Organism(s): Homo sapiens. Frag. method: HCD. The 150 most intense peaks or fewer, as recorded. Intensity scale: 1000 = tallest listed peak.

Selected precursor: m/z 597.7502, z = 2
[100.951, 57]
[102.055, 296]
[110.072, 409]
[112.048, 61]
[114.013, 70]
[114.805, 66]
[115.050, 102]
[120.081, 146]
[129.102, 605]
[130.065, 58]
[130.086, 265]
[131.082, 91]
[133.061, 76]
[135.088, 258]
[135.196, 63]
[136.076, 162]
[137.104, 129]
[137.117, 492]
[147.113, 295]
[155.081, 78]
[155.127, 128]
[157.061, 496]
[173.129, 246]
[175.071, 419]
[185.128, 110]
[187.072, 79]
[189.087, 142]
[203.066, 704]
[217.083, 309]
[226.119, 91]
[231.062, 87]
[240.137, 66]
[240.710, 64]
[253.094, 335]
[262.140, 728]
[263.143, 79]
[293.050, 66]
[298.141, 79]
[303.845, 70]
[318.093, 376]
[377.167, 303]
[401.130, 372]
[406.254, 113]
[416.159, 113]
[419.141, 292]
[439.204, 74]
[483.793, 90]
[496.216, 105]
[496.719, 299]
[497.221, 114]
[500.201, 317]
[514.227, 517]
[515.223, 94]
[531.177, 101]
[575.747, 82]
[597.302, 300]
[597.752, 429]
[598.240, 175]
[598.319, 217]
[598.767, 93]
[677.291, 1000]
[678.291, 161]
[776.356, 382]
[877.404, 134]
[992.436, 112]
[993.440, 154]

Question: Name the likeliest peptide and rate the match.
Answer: SDDTVYHDDK
Estimated confidence: 0.99

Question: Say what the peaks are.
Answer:
110.072	Imm-H
129.102	y1-H2O
130.086	y1-NH3
136.076	Imm-Y
147.113	y1
175.071	a2
189.087	int. DT-CO
203.066	b2
217.083	int. DT
231.062	int. DD
253.094	int. HD
262.140	y2
263.143	y2+i
318.093	b3
377.167	y3
401.130	b4-H2O
416.159	int. YHD
419.141	b4
439.204	y7(2+)
496.216	y4-H2O
496.719	y8(2+)
497.221	y8(2+)+i
500.201	b5-H2O
514.227	y4
515.223	int. VYHD
597.752	precursor(2+)
677.291	y5
678.291	y5+i
776.356	y6
877.404	y7
992.436	y8

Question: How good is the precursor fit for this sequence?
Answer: Calculation gives m/z 597.7491, hence an error of +1.8 ppm.

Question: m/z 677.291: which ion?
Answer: The m/z 677.291 peak is y5, meaning the last 5 residues (YHDDK), charge 1+.

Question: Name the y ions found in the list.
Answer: y1, y2, y3, y4, y5, y6, y7 and y8.